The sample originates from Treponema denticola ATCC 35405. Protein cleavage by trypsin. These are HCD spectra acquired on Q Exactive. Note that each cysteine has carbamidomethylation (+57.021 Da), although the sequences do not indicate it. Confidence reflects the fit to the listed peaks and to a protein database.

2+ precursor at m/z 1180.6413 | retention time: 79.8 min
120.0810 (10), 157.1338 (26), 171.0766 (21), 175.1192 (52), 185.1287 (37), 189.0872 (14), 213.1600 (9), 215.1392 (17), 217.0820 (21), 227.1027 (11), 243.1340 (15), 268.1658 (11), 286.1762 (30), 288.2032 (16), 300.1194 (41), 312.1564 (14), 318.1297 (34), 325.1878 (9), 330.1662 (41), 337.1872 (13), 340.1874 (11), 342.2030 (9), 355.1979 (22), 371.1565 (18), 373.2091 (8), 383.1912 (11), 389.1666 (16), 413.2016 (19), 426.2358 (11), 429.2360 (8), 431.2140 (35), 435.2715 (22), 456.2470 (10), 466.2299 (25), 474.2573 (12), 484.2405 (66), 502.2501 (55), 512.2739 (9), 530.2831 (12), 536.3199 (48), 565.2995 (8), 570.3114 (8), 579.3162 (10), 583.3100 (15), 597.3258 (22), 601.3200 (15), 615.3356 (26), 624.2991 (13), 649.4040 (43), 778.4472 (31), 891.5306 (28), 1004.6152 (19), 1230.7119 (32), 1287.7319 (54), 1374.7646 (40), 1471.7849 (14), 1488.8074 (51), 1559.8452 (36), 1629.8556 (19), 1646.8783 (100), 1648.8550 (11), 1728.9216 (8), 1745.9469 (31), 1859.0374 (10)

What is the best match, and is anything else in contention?
AITSELVSANSGPEIIEITFIR
P(correct): 0.99
Alternatives: none

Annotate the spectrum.
120.0810 = imm. F, 157.1338 = a2, 171.0766 = int TS-H2O, 175.1192 = y1, 185.1287 = b2, 189.0872 = int TS, 213.1600 = int LV, 215.1392 = int IT, 217.0820 = int SE, 227.1027 = int PE, 243.1340 = int EL, 268.1658 = b3-H2O, 286.1762 = b3, 288.2032 = y2, 300.1194 = int TSE-H2O, 312.1564 = int SEL-H2O, 318.1297 = int TSE, 330.1662 = int SEL, 340.1874 = int PEI, 342.2030 = int ELV, 355.1979 = b4-H2O, 371.1565 = int SGPE, 373.2091 = b4, 429.2360 = int SELV, 431.2140 = int ITSE, 435.2715 = y3, 474.2573 = a5, 484.2405 = b5-H2O, 502.2501 = b5, 536.3199 = y4, 597.3258 = b6-H2O, 615.3356 = b6, 649.4040 = y5, 778.4472 = y6, 891.5306 = y7, 1004.6152 = y8, 1230.7119 = y10, 1287.7319 = y11, 1374.7646 = y12, 1471.7849 = y13-NH3, 1488.8074 = y13, 1559.8452 = y14, 1629.8556 = y15-NH3, 1646.8783 = y15, 1728.9216 = y16-NH3, 1745.9469 = y16, 1859.0374 = y17